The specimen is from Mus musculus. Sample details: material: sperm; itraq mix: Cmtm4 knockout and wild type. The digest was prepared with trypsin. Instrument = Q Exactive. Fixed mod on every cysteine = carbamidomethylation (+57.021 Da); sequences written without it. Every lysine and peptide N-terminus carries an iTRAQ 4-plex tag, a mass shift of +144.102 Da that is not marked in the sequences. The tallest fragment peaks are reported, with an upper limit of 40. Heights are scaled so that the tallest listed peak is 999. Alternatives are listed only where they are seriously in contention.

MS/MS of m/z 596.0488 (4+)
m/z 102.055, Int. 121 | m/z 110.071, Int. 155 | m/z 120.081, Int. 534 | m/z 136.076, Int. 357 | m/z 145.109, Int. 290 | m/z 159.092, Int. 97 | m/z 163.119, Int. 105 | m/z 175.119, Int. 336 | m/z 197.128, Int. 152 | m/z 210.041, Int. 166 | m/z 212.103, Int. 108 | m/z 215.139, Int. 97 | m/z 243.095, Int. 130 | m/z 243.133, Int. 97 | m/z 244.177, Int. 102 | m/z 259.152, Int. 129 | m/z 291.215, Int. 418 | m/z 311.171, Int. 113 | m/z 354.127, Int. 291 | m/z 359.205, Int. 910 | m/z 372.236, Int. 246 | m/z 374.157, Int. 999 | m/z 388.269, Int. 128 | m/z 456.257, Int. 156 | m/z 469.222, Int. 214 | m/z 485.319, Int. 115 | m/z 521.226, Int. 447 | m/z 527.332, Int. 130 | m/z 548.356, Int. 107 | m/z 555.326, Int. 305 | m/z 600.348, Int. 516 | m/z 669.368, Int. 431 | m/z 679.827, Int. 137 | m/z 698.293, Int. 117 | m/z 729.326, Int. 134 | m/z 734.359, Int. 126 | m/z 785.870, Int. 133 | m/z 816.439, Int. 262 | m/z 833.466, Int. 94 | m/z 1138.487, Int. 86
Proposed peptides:
- NLLDPNLYRPDVENDYMR, probability 99%
Modified residues: only the fixed ones | Formula: C101[13C]3H161N28[15N]O33S | Precursor mass error: +2.4 ppm | Share of listed intensity explained: 29% | Backbone bonds with an ion: 10 of 17 | Organism: Mus musculus | Precursor neutral mass: 2380.166 Da | Order not shown by the fragments: P5-N6, Y8-R9, P10-E13, N14-D15, Y16-M17
Fragment matches:
m/z 102.055, Int. 121 (Imm-E) | m/z 110.071, Int. 155 (?) | m/z 120.081, Int. 534 (?) | m/z 136.076, Int. 357 (Imm-Y) | m/z 145.109, Int. 290 (cleaved tag) | m/z 159.092, Int. 97 (?) | m/z 163.119, Int. 105 (?) | m/z 175.119, Int. 336 (y1+) | m/z 197.128, Int. 152 (?) | m/z 210.041, Int. 166 (?) | m/z 212.103, Int. 108 (?) | m/z 215.139, Int. 97 (?) | m/z 243.095, Int. 130 (?) | m/z 243.133, Int. 97 (?) | m/z 244.177, Int. 102 (?) | m/z 259.152, Int. 129 (b1+) | m/z 291.215, Int. 418 (?) | m/z 311.171, Int. 113 (?) | m/z 354.127, Int. 291 (?) | m/z 359.205, Int. 910 (?) | m/z 372.236, Int. 246 (b2+) | m/z 374.157, Int. 999 (?) | m/z 388.269, Int. 128 (?) | m/z 456.257, Int. 156 (?) | m/z 469.222, Int. 214 (y3+) | m/z 485.319, Int. 115 (b3+) | m/z 521.226, Int. 447 (?) | m/z 527.332, Int. 130 (?) | m/z 548.356, Int. 107 (?) | m/z 555.326, Int. 305 (?) | m/z 600.348, Int. 516 (b4+) | m/z 669.368, Int. 431 (?) | m/z 679.827, Int. 137 (?) | m/z 698.293, Int. 117 (y5+) | m/z 729.326, Int. 134 (y11++) | m/z 734.359, Int. 126 (?) | m/z 785.870, Int. 133 (y12++) | m/z 816.439, Int. 262 (?) | m/z 833.466, Int. 94 (?) | m/z 1138.487, Int. 86 (y9+)